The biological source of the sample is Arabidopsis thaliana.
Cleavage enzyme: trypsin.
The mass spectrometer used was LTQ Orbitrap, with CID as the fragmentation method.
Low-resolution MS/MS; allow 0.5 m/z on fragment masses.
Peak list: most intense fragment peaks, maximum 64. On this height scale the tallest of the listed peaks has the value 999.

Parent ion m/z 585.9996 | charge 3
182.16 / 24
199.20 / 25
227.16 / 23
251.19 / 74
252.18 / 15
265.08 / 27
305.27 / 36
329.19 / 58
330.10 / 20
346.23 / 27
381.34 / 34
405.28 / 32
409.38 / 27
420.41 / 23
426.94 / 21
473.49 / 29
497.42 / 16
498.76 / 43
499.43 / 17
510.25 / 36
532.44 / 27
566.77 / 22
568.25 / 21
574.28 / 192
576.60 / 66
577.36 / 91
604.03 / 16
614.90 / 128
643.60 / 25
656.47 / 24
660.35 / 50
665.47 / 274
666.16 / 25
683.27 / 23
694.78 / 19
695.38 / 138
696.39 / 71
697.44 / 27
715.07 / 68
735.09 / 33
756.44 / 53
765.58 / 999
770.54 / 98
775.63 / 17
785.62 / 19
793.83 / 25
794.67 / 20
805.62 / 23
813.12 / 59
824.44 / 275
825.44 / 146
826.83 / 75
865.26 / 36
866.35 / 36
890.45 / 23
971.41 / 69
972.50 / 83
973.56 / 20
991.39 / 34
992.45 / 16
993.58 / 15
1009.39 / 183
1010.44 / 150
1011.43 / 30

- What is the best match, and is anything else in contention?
  LLTVTPIKDDQGNTIK (confident)

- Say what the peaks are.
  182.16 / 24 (none)
199.20 / 25 (a2)
227.16 / 23 (b2)
251.19 / 74 (none)
252.18 / 15 (none)
265.08 / 27 (none)
305.27 / 36 (none)
329.19 / 58 (none)
330.10 / 20 (none)
346.23 / 27 (none)
381.34 / 34 (none)
405.28 / 32 (none)
409.38 / 27 (b4-H2O)
420.41 / 23 (none)
426.94 / 21 (none)
473.49 / 29 (none)
497.42 / 16 (none)
498.76 / 43 (none)
499.43 / 17 (none)
510.25 / 36 (none)
532.44 / 27 (y5)
566.77 / 22 (none)
568.25 / 21 (none)
574.28 / 192 (none)
576.60 / 66 (none)
577.36 / 91 (none)
604.03 / 16 (none)
614.90 / 128 (y11 2+)
643.60 / 25 (none)
656.47 / 24 (none)
660.35 / 50 (y6)
665.47 / 274 (y12 2+)
666.16 / 25 (none)
683.27 / 23 (none)
694.78 / 19 (none)
695.38 / 138 (none)
696.39 / 71 (none)
697.44 / 27 (none)
715.07 / 68 (y13 2+)
735.09 / 33 (none)
756.44 / 53 (none)
765.58 / 999 (y14 2+)
770.54 / 98 (none)
775.63 / 17 (none)
785.62 / 19 (none)
793.83 / 25 (none)
794.67 / 20 (none)
805.62 / 23 (b15 2+)
813.12 / 59 (none)
824.44 / 275 (none)
825.44 / 146 (none)
826.83 / 75 (none)
865.26 / 36 (none)
866.35 / 36 (none)
890.45 / 23 (y8)
971.41 / 69 (none)
972.50 / 83 (none)
973.56 / 20 (none)
991.39 / 34 (none)
992.45 / 16 (none)
993.58 / 15 (none)
1009.39 / 183 (none)
1010.44 / 150 (none)
1011.43 / 30 (none)

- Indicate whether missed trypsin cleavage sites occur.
  The number of missed sites is 1: after K8.

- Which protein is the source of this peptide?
  Phototropin-2 (PHOT2, P93025), residues 213 to 228 (other genes whose proteins hold it: 1).